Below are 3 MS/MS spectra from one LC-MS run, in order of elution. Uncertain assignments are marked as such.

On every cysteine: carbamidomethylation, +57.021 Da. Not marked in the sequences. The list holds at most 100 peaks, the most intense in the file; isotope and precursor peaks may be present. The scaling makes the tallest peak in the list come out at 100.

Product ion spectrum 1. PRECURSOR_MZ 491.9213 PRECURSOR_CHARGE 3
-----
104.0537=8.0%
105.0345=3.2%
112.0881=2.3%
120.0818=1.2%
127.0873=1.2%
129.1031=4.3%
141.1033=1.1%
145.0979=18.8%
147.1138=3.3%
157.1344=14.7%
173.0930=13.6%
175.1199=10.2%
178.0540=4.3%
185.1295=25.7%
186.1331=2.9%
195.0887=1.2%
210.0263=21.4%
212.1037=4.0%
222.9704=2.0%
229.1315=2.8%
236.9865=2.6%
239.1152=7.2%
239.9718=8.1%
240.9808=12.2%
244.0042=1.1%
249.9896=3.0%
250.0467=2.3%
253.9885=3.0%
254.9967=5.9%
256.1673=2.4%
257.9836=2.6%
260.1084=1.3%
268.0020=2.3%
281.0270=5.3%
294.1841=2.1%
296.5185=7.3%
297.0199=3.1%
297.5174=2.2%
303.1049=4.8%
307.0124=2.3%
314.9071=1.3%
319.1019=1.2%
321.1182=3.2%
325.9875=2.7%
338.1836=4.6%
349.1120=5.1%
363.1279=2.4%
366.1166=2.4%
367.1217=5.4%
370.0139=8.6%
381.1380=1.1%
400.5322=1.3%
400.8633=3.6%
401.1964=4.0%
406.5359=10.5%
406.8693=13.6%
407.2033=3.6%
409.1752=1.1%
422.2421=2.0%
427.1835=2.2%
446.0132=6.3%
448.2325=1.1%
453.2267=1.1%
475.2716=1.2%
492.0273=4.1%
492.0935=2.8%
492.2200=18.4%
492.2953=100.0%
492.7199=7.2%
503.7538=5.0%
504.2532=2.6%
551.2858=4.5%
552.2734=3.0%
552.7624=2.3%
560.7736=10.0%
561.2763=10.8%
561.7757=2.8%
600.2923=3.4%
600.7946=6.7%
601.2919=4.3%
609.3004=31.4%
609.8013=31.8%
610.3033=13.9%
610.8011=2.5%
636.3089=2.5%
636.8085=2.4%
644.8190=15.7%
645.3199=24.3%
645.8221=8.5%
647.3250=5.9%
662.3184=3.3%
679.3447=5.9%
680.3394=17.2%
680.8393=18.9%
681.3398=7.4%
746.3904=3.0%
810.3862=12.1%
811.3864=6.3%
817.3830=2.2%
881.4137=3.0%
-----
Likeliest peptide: LAAPNTAETSEGRR via the M+1 peak
Chance of being right: 99%
Theoretical neutral mass: 1471.7379 Da; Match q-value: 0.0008; Neutral mass: 1472.742 Da (M+1 peak)
Assignments:
| m/z | ion |
|---|---|
| 609.80 | y11++ isotope |
| 609.30 | y11++ |
| 185.13 | b2+ |
| 645.32 | y12++ isotope |
| 680.84 | y13++ isotope |
| 680.34 | y13++ |
| 644.82 | y12++ |
| 157.13 | a2+ |
| 610.30 | y11++ 2nd isotope |
| 406.87 | y11+++ isotope |
| 561.28 | y10++ isotope |
| 406.54 | y11+++ |
| 175.12 | y1+ |
| 560.77 | y10++ |
| 645.82 | y12++ 2nd isotope |
| 681.34 | y13++ 2nd isotope |
| 600.79 | y11-H2O++ isotope |
| 503.75 | y9++ |
| 551.29 | b6-NH3+ |
| 601.29 | y11-H2O++ 2nd isotope |
| 407.20 | y11+++ 2nd isotope |
| 600.29 | y11-H2O++ |
| 186.13 | b2+ isotope |
| 561.78 | y10++ 2nd isotope |
| 504.25 | y9++ isotope |
| 610.80 | y11++ 3rd isotope |
| 636.31 | y12-NH3++ |
| 256.17 | b3+ |
| 636.81 | y12-NH3++ isotope |
| 112.09 | imm. R-NH3 |
| 817.38 | y7-NH3+ |
| 453.23 | y8++ |

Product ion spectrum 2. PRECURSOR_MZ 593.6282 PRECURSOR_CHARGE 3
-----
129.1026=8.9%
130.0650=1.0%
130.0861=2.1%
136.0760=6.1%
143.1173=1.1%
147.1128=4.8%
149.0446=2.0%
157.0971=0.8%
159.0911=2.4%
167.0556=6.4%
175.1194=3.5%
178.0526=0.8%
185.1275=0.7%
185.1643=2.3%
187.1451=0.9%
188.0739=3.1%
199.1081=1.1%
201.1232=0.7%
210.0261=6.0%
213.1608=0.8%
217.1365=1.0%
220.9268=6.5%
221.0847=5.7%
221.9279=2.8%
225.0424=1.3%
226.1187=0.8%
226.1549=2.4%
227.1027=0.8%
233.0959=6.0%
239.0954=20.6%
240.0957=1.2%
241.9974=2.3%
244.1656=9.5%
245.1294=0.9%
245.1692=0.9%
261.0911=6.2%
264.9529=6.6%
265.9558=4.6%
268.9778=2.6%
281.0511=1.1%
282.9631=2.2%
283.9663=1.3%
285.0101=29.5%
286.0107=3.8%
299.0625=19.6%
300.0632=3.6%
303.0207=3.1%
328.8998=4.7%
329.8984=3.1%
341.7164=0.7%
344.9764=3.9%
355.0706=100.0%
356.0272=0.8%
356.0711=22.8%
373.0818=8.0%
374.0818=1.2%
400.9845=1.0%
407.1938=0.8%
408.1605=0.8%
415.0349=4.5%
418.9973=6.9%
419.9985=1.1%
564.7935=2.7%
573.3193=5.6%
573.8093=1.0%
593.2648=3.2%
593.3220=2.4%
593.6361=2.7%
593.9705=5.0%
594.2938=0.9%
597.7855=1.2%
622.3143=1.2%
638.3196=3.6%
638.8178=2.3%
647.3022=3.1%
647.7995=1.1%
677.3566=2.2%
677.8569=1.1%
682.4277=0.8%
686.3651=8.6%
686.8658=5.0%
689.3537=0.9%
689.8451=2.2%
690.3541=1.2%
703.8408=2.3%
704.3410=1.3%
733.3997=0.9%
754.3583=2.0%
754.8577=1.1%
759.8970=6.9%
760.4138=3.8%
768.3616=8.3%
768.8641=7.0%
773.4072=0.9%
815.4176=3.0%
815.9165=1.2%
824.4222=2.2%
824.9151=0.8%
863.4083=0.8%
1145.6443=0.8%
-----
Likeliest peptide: MEFPEPVIQIAIEPK with a calcium ion in place of two protons (+37.947 Da); the site is not settled
Chance of being right: 40%
Runners-up: another sequence or form (60%)
Neutral mass: 1777.863 Da
Assignments:
| m/z | ion |
|---|---|
| 244.17 | y2+ |
| 129.10 | y1-H2O+ |
| 686.37 | y12++ |
| 759.90 | y13++ |
| 261.09 | b2+ |
| 233.10 | a2+ |
| 573.32 | y10++ |
| 686.87 | y12++ isotope |
| 147.11 | y1+ |
| 815.42 | y14-H2O++ |
| 226.15 | y2-H2O+ |
| 824.42 | y14++ |
| 677.36 | y12-H2O++ |
| 130.09 | y1-NH3+ |
| 815.92 | y14-H2O++ isotope |
| 677.86 | y12-H2O++ isotope |
| 245.17 | y2+ isotope |
| 408.16 | b3+ |

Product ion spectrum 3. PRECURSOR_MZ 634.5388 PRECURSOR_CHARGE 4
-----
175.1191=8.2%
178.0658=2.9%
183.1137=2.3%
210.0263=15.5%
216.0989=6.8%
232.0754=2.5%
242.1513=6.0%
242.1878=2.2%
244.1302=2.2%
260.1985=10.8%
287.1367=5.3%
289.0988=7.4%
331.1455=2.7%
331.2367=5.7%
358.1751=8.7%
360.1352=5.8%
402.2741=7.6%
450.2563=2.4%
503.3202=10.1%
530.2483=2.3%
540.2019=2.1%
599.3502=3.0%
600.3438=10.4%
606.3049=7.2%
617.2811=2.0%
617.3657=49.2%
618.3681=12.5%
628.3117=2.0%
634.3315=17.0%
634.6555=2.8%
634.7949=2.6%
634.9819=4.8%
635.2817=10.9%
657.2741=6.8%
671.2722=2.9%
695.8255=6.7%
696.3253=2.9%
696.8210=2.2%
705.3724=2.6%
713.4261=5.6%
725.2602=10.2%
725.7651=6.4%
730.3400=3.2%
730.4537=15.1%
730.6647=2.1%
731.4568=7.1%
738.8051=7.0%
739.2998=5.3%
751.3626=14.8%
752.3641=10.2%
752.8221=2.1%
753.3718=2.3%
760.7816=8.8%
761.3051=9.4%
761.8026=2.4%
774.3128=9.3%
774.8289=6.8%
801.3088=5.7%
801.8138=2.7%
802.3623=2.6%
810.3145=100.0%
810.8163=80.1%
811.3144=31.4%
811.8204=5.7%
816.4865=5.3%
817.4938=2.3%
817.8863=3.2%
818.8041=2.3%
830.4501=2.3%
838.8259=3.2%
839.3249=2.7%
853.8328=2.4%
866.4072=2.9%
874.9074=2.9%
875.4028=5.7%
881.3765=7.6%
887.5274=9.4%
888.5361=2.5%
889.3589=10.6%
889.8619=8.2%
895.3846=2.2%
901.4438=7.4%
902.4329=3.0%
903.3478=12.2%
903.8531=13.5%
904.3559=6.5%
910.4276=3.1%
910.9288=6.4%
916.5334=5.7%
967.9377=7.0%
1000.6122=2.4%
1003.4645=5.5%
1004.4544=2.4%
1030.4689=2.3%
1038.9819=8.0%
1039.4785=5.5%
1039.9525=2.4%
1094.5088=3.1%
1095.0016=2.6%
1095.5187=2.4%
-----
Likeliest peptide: VACQAADANMLSAYDWLNTAALK with a calcium ion in place of two protons (+37.947 Da); the site is not settled
Chance of being right: 90%
Neutral mass: 2534.126 Da
Assignments:
| m/z | ion |
|---|---|
| 617.37 | y6+ |
| 730.45 | y7+ |
| 618.37 | y6+ isotope |
| 260.20 | y2+ |
| 600.34 | y6-NH3+ |
| 503.32 | y5+ |
| 358.18 | int(NTAA) |
| 1038.98 | y19++ |
| 402.27 | y4+ |
| 731.46 | y7+ isotope |
| 967.94 | y17++ |
| 695.83 | y12++ |
| 910.93 | y16++ isotope |
| 360.14 | int(ACQ) |
| 916.53 | y8+ |
| 331.24 | y3+ |
| 875.40 | y15++ isotope |
| 713.43 | y7-NH3+ |
| 1003.46 | y18++ |
| 1039.48 | y19++ isotope |
| 287.14 | int(NTA) |
| 817.89 | y14++ |
| 1094.51 | y20-NH3++ |
| 910.43 | y16++ |
| 599.35 | y6-H2O+ |
| 874.91 | y15++ |
| 866.41 | y15-NH3++ |
| 696.33 | y12++ isotope |
| 331.15 | b3+ |
| 1095.00 | y20-NH3++ isotope |
| 450.26 | y8-NH3++ |
| 530.25 | b5+ |
| 1030.47 | y19-NH3++ |
| 244.13 | int(TAA) |
| 696.82 | y12++ 2nd isotope |
| 242.19 | y2-H2O+ |

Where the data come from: The protease used was trypsin. The mass spectrometer was Q Exactive.